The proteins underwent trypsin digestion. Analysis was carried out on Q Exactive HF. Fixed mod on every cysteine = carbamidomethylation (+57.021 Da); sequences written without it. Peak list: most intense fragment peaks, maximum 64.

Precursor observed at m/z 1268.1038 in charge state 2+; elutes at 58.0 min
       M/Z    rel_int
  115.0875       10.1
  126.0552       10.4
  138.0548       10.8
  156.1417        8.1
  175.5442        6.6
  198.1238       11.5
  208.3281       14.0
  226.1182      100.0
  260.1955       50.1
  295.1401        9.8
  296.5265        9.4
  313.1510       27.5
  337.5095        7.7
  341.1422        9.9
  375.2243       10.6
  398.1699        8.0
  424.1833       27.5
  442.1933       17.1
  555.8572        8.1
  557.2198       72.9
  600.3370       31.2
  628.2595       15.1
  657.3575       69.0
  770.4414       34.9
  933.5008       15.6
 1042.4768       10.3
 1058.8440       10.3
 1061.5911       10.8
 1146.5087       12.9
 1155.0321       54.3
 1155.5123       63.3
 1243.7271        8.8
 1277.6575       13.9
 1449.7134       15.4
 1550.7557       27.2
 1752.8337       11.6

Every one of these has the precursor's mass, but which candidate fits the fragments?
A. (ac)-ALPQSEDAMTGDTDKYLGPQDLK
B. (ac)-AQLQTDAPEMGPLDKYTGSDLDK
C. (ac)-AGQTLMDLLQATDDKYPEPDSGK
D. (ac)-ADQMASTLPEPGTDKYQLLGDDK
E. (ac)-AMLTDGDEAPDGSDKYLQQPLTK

Result: A, (ac)-ALPQSEDAMTGDTDKYLGPQDLK.

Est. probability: 0.99
Identified fragments: int PQ-CO at 198.1238 | int PQ at 226.1182 | y2 at 260.1955 | int PQS-H2O at 295.1401 | int PQS at 313.1510 | int PQD at 341.1422 | y3 at 375.2243 | int PQSE at 442.1933 | int PQSED at 557.2198 | y5 at 600.3370 | int PQSEDA at 628.2595 | y6 at 657.3575 | y7 at 770.4414 | y8 at 933.5008 | y19²⁺ at 1042.4768 | y9 at 1061.5911 | y21-NH3²⁺ at 1146.5087 | y21²⁺ at 1155.0321 | y11 at 1277.6575 | y13 at 1449.7134 | y14 at 1550.7557 | y16 at 1752.8337